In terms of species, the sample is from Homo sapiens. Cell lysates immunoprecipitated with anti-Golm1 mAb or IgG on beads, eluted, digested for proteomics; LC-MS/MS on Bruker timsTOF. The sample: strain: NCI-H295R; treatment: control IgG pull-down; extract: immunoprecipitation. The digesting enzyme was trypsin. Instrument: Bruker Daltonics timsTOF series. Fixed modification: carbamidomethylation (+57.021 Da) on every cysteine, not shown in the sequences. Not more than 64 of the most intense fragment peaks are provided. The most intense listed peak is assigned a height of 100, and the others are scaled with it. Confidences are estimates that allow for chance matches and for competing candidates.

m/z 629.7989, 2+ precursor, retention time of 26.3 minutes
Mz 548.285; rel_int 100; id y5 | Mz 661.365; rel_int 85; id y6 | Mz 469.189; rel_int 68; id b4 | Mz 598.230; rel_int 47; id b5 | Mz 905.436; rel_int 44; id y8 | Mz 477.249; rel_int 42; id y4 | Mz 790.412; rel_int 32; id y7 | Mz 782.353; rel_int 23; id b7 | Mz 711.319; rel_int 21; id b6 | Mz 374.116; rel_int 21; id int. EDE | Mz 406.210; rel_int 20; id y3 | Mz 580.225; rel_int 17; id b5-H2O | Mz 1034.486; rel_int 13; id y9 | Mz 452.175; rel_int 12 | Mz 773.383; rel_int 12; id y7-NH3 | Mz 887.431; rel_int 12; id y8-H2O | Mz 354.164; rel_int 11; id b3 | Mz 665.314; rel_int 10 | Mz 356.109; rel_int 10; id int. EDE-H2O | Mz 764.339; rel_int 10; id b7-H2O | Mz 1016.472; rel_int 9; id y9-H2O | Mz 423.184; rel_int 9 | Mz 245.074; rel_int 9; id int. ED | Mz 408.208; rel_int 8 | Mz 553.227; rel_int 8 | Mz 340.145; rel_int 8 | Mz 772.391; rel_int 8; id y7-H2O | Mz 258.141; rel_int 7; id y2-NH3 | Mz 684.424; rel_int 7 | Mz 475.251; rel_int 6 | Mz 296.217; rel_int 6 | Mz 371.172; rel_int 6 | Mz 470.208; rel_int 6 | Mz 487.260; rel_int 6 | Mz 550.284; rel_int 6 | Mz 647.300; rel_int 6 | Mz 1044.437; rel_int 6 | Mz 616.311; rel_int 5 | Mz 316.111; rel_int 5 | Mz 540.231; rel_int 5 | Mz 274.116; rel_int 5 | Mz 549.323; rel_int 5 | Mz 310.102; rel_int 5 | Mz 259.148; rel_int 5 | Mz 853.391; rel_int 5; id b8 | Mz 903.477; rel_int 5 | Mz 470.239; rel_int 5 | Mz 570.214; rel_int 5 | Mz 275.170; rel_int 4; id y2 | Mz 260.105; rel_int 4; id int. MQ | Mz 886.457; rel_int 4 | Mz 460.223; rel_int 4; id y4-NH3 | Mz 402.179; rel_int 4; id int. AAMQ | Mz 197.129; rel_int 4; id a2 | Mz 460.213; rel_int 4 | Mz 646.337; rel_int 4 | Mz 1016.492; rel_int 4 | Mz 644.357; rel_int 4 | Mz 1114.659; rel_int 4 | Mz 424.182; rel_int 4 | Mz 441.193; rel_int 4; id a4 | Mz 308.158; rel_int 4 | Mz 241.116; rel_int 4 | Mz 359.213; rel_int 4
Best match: [Gln->pyro-Glu]-QLEDELAAMQK
Confidence in the match: very high, 99%
PTMs: cyclisation to pyroglutamate on the N-terminus; Chemical formula: C53H87N13O20S; Theoretical neutral mass: 1257.5911 Da; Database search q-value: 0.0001; Species: Homo sapiens; Neutral mass: 1257.583 Da; Residues the ladder does not order: Q1-L2, Q10-K11